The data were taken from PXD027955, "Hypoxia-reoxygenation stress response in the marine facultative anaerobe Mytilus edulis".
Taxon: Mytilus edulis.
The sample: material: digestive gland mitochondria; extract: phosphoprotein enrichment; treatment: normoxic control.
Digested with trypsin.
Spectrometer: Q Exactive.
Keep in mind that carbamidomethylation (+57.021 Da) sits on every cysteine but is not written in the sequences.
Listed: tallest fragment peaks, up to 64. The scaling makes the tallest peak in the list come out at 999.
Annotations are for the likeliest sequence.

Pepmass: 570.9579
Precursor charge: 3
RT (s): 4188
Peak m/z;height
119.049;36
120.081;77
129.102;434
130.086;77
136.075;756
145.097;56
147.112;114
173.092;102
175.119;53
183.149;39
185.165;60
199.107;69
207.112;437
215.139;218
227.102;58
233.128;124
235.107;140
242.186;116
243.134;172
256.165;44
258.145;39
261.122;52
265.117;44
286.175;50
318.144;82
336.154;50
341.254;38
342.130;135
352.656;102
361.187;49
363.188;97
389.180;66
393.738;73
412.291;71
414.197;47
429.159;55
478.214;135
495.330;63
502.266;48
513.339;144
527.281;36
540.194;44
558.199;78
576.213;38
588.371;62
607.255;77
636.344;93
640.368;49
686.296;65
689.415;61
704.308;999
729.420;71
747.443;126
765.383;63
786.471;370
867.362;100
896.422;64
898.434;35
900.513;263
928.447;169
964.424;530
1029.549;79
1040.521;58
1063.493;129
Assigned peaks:
- y1 +K, 147.112
- y3 +SE, 363.188
- y4 +D, 478.214
- y5 +E, 607.255
- y6 +P, 704.308
- y6^2+, 352.656
- y8 +PY, 964.424
- y9 +V, 1063.493
- b2 +AY, 235.107
- b3 +T, 336.154
- b7, 747.443
- y1-H2O, 129.102
- y1-NH3, 130.086
- y2-H2O, 258.145
- y3-H2O^2+, 173.092
- y6-H2O, 686.296
- b3-H2O, 318.144
- b4-H2O, 389.180
- b5-H2O, 502.266
- b7-H2O, 729.420
- a2, 207.112
- int. PE-CO, 199.107
- int. PE, 227.102
- int. PY-CO, 233.128
- int. LK, 242.186
- int. PY, 261.122
- int. YT, 265.117
- int. TAL, 286.175
- int. LKV, 341.254
- int. PED, 342.130
- int. ALKV, 412.291
- int. PEDS, 429.159
- int. PEDSE, 558.199
- imm. Y, 136.075
Suggested sequence: AYTALKVPYPEDSEK, probability 99%
Modified residues: none; Formula: C78H119N17O26; Error: +0.4 ppm; Explained intensity: 67%; Source protein: ATPeF0D (MEDL_6716, A0A8S3Q7P2); Observed mass: 1709.852 Da; Stretches of unproven order: A1-Y2, A4-K6, P8-Y9, S13-E14